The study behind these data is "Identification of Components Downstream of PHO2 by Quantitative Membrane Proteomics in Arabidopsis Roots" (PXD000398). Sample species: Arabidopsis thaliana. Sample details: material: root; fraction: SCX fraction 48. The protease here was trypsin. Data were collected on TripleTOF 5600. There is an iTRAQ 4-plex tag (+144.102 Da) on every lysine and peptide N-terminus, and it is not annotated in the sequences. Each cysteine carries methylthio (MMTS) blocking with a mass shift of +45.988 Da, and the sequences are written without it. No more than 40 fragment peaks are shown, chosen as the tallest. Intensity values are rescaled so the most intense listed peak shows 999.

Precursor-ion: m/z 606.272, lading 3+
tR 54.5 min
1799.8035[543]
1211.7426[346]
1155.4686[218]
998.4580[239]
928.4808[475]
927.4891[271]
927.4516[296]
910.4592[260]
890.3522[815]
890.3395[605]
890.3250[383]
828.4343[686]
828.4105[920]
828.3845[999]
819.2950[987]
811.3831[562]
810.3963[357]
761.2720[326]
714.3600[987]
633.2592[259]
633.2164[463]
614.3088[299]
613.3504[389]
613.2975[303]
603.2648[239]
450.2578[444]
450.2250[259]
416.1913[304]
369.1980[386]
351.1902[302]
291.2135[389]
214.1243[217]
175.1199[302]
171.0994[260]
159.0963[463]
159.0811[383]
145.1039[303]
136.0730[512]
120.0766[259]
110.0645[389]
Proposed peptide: SHCDWAVNTYFQR
Confidence in the match: high
Bonds covered: 8 of 12; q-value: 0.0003; Observed mass: 1815.794 Da; Residues the ladder does not order: S1-H2, C3-D4, Y10-Q12
Peak labels: 136.0730 immonium Y | 175.1199 y1 | 351.1902 b2-18 | 369.1980 b2 | 613.2975 y4 | 633.2164 b4 | 714.3600 y5 | 810.3963 y6-18 | 811.3831 y6-17 | 819.2950 b5 | 828.4105 y6 | 890.3395 b6 | 910.4592 y7-17 | 927.4516 y7